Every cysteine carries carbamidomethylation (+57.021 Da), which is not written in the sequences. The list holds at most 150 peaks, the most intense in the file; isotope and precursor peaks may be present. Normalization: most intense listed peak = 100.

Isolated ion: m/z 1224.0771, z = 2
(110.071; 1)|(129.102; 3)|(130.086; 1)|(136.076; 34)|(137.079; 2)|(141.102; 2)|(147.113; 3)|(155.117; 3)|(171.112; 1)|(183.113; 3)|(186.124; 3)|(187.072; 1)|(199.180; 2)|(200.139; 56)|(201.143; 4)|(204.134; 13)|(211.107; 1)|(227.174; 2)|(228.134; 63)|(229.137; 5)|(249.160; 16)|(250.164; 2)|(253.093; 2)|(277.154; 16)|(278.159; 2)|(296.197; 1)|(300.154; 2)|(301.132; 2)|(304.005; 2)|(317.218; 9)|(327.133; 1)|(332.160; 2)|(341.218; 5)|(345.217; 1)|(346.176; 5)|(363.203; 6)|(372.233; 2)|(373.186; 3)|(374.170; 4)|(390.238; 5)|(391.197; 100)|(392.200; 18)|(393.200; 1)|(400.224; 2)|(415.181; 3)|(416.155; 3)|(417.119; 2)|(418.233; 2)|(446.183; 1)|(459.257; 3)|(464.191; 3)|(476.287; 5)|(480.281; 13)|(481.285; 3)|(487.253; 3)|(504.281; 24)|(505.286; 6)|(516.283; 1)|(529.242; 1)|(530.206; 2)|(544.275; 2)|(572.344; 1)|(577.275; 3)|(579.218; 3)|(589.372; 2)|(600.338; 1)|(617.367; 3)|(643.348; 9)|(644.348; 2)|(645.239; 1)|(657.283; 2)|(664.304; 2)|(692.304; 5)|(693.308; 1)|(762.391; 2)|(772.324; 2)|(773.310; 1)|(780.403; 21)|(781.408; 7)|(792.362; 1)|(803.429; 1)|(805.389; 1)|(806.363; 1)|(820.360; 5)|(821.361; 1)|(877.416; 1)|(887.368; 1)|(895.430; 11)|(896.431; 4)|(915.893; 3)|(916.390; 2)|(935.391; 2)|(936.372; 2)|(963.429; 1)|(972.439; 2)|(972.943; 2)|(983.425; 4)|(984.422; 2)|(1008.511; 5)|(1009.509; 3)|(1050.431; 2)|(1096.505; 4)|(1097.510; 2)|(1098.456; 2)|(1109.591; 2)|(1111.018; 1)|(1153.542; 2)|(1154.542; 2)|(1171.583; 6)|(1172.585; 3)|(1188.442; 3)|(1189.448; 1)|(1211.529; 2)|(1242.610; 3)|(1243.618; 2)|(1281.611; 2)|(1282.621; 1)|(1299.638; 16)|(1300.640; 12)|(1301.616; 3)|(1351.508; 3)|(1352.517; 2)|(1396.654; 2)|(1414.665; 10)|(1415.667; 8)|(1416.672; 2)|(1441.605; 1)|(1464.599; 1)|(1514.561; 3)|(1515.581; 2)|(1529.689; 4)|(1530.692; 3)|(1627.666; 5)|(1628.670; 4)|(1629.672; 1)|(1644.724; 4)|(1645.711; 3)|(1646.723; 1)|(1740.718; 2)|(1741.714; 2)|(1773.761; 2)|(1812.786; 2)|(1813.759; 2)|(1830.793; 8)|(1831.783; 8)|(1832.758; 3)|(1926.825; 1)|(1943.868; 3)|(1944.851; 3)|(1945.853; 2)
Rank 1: NIYILGEDDN(+0.98)GAYIDHYYLGK
Posterior probability: 99%
Not ruled out: none close
Formula: C112H159N25O37; Monoisotopic mass: 2446.1329 Da; Share of listed intensity explained: 81%; Bond coverage: 19 of 20; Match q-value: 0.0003; From protein: Multifunctional fusion protein (rpoB, A0ABN0B7Z4); Protein positions: 746-766; Neutral mass: 2446.140 Da
Fragment ions: 110.071 is immonium H; 129.102 is y1-H2O; 130.086 is y1-NH3; 136.076 is immonium Y; 137.079 is immonium Y isotope; 147.113 is y1; 171.112 is int LG; 186.124 is y2-H2O; 187.072 is int GE; 199.180 is int IL-CO; 200.139 is a2; 201.143 is a2 isotope; 204.134 is y2; 211.107 is b2-NH3; 227.174 is int IL; 228.134 is b2; 229.137 is b2 isotope; 249.160 is int IY-CO; 250.164 is int IY-CO isotope; 253.093 is int DH; 277.154 is int IY; 278.159 is int IY isotope; 300.154 is int LGE; 301.132 is int HY; 317.218 is y3; 327.133 is int YY; 363.203 is a3; 373.186 is b3-H2O; 374.170 is b3-NH3; 390.238 is int IYI; 391.197 is b3; 392.200 is b3 isotope; 393.200 is b3 2nd isotope; 415.181 is int LGED; 416.155 is int DHY; 464.191 is int HYY; 476.287 is a4; 480.281 is y4; 481.285 is y4 isotope; 487.253 is b4-NH3; 504.281 is b4; 505.286 is b4 isotope; 529.242 is int YIDH; 577.275 is int HYYL; 579.218 is int DHYY; 589.372 is a5; 600.338 is b5-NH3; 617.367 is b5; 643.348 is y5; 644.348 is y5 isotope; 780.403 is y6; 781.408 is y6 isotope; 803.429 is b7; 877.416 is y7-H2O; 895.430 is y7; 896.431 is y7 isotope; 915.893 is y16++; 916.390 is y16++ isotope; 963.429 is y17-H2O++; 972.439 is y17++; 972.943 is y17++ isotope; 1008.511 is y8; 1009.509 is y8 isotope; 1154.542 is y9-NH3; 1171.583 is y9; 1172.585 is y9 isotope; 1242.610 is y10; 1243.618 is y10 isotope; 1299.638 is y11; 1300.640 is y11 isotope; 1396.654 is y12-H2O; 1414.665 is y12; 1415.667 is y12 isotope; 1416.672 is y12 2nd isotope; 1529.689 is y13; 1530.692 is y13 isotope; 1644.724 is y14; 1773.761 is y15; 1812.786 is y16-H2O; 1813.759 is y16-NH3; 1830.793 is y16; 1831.783 is y16 isotope; 1926.825 is y17-NH3; 1943.868 is y17

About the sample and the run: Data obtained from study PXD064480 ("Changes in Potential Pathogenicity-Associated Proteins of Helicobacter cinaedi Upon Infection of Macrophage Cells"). Taxon: Helicobacter cinaedi CCUG 18818 = ATCC BAA-847. Sample details: strain: ATCC BAA-847. Digestion was done with trypsin. Tandem mass spectra were obtained on Q Exactive HF.